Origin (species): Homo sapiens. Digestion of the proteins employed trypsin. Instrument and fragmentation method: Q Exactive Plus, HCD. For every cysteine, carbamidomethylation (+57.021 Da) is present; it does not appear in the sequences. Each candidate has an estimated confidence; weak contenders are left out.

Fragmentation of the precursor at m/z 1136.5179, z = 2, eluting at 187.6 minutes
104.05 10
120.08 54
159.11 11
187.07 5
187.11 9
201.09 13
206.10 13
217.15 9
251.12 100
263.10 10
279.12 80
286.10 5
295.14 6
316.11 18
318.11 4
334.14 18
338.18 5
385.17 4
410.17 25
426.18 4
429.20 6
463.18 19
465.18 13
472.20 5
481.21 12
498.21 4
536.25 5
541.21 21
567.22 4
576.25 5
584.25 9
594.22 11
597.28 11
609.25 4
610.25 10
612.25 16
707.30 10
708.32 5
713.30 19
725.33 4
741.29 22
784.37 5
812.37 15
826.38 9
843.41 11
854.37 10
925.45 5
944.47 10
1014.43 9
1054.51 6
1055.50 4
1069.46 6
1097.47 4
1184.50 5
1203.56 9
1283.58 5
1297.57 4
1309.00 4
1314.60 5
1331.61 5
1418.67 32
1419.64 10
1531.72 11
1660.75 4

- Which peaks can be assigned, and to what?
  {"y2": 217.15, "y8": 843.41, "y9": 944.47, "y11": 1203.56, "y12": 1331.61, "y13": 1418.67, "y14": 1531.72, "b2": 279.12, "b3": 426.18, "b4": 541.21, "b5": 612.25, "b6": 741.29, "b7": 854.37, "b9": 1069.46, "y10-H2O": 1054.51, "y10-NH3": 1055.50, "y12-NH3": 1314.60, "a2": 251.12, "a5": 584.25, "a6": 713.30, "a7": 826.38, "internal-VS-CO": 159.11, "internal-DA": 187.07, "internal-VS": 187.11, "internal-AE": 201.09, "internal-FD": 263.10, "internal-FF": 295.14, "internal-DAE": 316.11, "internal-FDA": 334.14, "internal-THV": 338.18, "internal-FFD": 410.17, "internal-DAEL": 429.20, "internal-FDAE": 463.18, "internal-FFDA": 481.21, "internal-MQTH": 498.21, "imm(M)": 104.05, "imm(F)": 120.08}

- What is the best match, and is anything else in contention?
  1. MFFDAELSQMQTHVSDTSVV (99%)

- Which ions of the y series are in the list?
  y2, y8, y9, y11, y12, y13 and y14.

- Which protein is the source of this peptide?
  Keratin, type II cytoskeletal 5 (KRT5, P13647), residues 305 to 324.

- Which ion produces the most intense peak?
  The ion at m/z 251.12 is a2, corresponding to the first 2 residues (MF), charge 1+, minus CO.

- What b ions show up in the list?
  b2, b3, b4, b5, b6, b7 and b9.